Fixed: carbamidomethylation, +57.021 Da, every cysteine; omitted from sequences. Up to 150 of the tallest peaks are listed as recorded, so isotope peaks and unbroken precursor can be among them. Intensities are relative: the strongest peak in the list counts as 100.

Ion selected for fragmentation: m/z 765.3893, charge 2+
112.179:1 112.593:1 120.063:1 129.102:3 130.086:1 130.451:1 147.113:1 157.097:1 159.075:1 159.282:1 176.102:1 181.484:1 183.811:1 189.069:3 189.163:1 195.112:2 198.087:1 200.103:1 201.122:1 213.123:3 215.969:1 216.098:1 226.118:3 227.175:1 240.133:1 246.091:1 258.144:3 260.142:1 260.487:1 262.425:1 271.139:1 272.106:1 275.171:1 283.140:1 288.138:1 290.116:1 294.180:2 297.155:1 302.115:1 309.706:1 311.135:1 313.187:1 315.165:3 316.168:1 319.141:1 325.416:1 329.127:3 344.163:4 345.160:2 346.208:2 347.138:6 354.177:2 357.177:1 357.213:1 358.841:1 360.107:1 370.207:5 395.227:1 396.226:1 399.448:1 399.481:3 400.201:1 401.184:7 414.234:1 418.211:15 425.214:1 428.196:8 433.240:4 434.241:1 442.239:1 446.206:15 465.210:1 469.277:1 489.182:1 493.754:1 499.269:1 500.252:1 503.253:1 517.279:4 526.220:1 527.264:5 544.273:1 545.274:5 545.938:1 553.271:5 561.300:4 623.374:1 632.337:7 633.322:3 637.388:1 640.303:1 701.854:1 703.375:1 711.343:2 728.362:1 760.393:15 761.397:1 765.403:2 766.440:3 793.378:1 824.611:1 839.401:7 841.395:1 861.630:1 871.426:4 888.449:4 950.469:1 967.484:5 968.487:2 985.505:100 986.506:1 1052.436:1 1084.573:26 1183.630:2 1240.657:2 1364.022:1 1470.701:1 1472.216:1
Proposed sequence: TGMGVVPQGAAQSAQK (0.99)
Elemental formula: C63H108N20O22S; Monoisotopic mass: 1528.7668 Da; Intensity explained: 74%; Source protein: SRP40_C domain-containing protein (A0A5K4EKH2); Taxon: Schistosoma mansoni; Order taken from the database: T1-G2
Peak assignments: 129.102 y1-H2O, 130.086 y1-NH3, 147.113 y1, 157.097 int. GV, 159.075 b2, 189.069 int. GM, 198.087 int. QS-H2O, 200.103 int. AQ, 216.098 int. QS, 226.118 int. PQ, 246.091 int. GMG, 258.144 y2-NH3, 271.139 int. AAQ, 272.106 b3-H2O, 275.171 y2, 283.140 int. PQG, 288.138 int. MGV, 290.116 b3, 319.141 a4, 329.127 b4-H2O, 345.160 int. GMGV, 346.208 y3, 347.138 b4, 354.177 int. PQGA, 418.211 a5, 425.214 int. PQGAA, 428.196 b5-H2O, 433.240 y4, 434.241 y4 13C, 446.206 b5, 517.279 a6, 527.264 b6-H2O, 544.273 y5-NH3, 545.274 b6, 553.271 int. PQGAAQ, 561.300 y5, 632.337 y6, 703.375 y7, 760.393 y8, 761.397 y8 13C, 871.426 y9-NH3, 888.449 y9, 985.505 y10, 986.506 y10 13C, 1084.573 y11, 1183.630 y12, 1240.657 y13

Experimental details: The sample was taken from Schistosoma mansoni. Recorded for this sample: material: esophageal fragment of adult worm; time: adult, 45 days after mouse infection. The proteins were cleaved with trypsin. Measurements were performed with Q Exactive HF as the instrument.